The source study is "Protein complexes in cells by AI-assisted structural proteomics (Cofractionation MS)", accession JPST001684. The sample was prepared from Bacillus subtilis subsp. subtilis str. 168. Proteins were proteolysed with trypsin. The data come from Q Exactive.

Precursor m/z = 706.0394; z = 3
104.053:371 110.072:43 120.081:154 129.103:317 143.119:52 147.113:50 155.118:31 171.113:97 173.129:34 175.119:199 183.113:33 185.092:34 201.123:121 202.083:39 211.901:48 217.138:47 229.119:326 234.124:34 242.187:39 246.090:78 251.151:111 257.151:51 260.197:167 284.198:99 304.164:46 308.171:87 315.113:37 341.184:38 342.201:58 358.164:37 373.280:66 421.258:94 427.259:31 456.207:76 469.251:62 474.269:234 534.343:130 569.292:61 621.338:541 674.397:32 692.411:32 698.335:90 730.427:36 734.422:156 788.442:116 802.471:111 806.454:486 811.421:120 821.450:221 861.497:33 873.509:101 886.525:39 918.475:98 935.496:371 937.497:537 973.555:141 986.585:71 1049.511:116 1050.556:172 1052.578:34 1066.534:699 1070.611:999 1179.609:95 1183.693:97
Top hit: LHGLIGTNMIMNSIFGLER, 0.99
PTMs: none
Formula: C93H154N26O26S2
Calculated mass: 2115.0969 Da
Matched intensity: 61%
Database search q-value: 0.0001
Source protein: Cyclic di-AMP receptor B (darB, O31698)
Protein positions: 57-75
Protein's organism: Bacillus subtilis
Identified fragments: {"175.119": "y(1)", "304.164": "y(2)", "474.269": "y(4)", "621.338": "y(5)", "734.422": "y(6)", "821.450": "y(7)", "935.496": "y(8)", "1066.534": "y(9)", "1179.609": "y(10)", "251.151": "b(2)", "308.171": "b(3)", "421.258": "b(4)", "534.343": "b(5)", "692.411": "b(7)", "806.454": "b(8)", "937.497": "b(9)", "469.251": "b(9)²⁺", "918.475": "y(8)-NH3", "1049.511": "y(9)-NH3", "674.397": "b(7)-H2O", "788.442": "b(8)-H2O", "143.119": "internal GL-CO", "171.113": "internal GL", "173.129": "internal SI-CO", "183.113": "internal SI-H2O", "201.123": "internal SI", "202.083": "internal NS", "246.090": "internal NM", "284.198": "internal GLI", "104.053": "Imm-M", "110.072": "Imm-H", "120.081": "Imm-F"}